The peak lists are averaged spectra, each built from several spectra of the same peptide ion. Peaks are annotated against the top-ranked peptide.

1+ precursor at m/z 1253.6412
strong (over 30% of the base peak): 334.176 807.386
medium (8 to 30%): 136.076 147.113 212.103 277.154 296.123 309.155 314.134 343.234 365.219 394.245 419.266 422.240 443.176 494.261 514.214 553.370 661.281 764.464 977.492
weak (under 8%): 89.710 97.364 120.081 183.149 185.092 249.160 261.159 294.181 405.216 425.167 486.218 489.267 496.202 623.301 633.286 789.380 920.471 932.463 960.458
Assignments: 807.386 y7+ | 334.176 b3+ | 443.176 PSEE internal | 514.214 PSEEA internal | 977.492 y9+ | 494.261 y4+ | 314.134 PSE internal | 147.113 y1+ | 365.219 y3+ | 277.154 b2+ | 296.123 PSE-H2O internal | 661.281 PSEEAF internal | 136.076 Imm-Y | 249.160 a2+ | 789.380 y7-H2O+ | 185.092 PS internal | 623.301 y5+ | 294.181 y2+ | 920.471 y8+ | 120.081 Imm-F | 932.463 a9+ | 960.458 b9+
Sequences that fit:
#1 YLGLPSEEAFK [high]
Chemical formula: C59H88N12O18; Theoretical neutral mass: 1252.6340 Da; Explained intensity: 67%; Source protein: Thioredoxin reductase (trxB, P0A9P4); Stretches of unproven order: Y1-L2, P5-S6

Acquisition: Sampled organism(s): Escherichia coli. Note that fragmentation was by HCD.